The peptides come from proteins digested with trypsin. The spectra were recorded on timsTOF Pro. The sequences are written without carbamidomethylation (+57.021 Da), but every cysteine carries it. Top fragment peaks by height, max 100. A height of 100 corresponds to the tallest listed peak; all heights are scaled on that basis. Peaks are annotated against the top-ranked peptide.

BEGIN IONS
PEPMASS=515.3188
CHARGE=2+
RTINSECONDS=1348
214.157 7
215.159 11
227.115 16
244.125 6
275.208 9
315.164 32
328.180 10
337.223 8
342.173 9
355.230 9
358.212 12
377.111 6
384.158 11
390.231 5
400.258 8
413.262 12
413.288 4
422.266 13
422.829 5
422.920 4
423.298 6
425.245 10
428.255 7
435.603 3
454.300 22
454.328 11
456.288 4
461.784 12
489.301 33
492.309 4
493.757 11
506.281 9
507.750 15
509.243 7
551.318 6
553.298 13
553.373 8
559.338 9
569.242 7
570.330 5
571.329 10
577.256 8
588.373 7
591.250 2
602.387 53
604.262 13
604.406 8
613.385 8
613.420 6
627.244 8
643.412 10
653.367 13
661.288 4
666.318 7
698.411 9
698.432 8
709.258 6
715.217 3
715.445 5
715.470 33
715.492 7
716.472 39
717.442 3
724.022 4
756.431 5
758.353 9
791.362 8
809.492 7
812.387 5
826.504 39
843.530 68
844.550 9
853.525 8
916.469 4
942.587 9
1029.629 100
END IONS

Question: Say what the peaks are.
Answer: 275.21 -> y2 | 315.16 -> b3 | 355.23 -> QII internal | 390.23 -> y3 | 413.26 -> y7-18^2 | 422.27 -> y7^2 | 428.26 -> b4 | 454.30 -> VQII internal | 489.30 -> y4 | 602.39 -> y5 | 698.43 -> y6-17 | 715.47 -> y6 | 826.50 -> y7-17 | 843.53 -> y7 | 942.59 -> y8 | 1029.63 -> p

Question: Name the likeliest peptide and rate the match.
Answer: {"SVQIIVDKK": "99%"}

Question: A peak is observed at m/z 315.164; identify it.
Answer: The peak at m/z 315.164 is b3: the first 3 residues (SVQ), charge 1+.

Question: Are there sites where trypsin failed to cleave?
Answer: 1, namely after K8.

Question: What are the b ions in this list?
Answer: b3 and b4.

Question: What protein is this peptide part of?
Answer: beta-N-acetylhexosaminidase (SAMN05444388_102368, A0A1M5J3F4), residues 44 to 52.